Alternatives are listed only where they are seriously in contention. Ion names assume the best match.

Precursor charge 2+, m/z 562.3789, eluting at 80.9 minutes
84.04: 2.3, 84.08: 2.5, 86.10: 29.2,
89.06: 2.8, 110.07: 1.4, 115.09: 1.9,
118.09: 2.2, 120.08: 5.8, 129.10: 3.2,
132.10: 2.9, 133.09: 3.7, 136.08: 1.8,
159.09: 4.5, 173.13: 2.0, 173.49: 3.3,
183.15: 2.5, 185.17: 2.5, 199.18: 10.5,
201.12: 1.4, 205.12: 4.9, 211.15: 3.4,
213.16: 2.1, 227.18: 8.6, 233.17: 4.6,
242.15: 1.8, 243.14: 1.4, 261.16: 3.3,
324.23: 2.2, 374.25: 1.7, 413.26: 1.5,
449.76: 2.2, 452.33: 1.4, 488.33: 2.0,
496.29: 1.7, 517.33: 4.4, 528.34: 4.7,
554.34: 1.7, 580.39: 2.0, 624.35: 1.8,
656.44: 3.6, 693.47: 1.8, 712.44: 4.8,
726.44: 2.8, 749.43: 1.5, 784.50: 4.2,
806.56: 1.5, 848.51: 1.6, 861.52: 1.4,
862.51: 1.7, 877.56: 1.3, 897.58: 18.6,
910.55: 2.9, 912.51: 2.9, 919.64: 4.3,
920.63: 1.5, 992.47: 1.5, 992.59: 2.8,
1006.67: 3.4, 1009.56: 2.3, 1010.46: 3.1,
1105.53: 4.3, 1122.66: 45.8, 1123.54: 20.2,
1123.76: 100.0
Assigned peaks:
imm Q-17	84.04
imm K-17	84.08
imm L/I	86.10
y1	118.09
a2	199.18
y2	205.12
b2	227.18
internal PLL	324.23
internal KPLL	452.33
y5	528.34
y6	656.44
b6	693.47
y7	784.50
b7	806.56
y8	897.58
b8	919.64
b9	1006.67
precursor	1123.76
Peptide: LLLQKPLLSV
Chance of being right: 99%
Molecular formula: C54H98N12O13; Calculated mass: 1122.7376 Da; Mass error: +5.0 ppm; Cleavages seen: 8 of 9; Order taken from the database: none

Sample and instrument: organism=Homo sapiens. Keep in mind that nobody digested this sample with a protease before measuring it. The instrument was Orbitrap Fusion.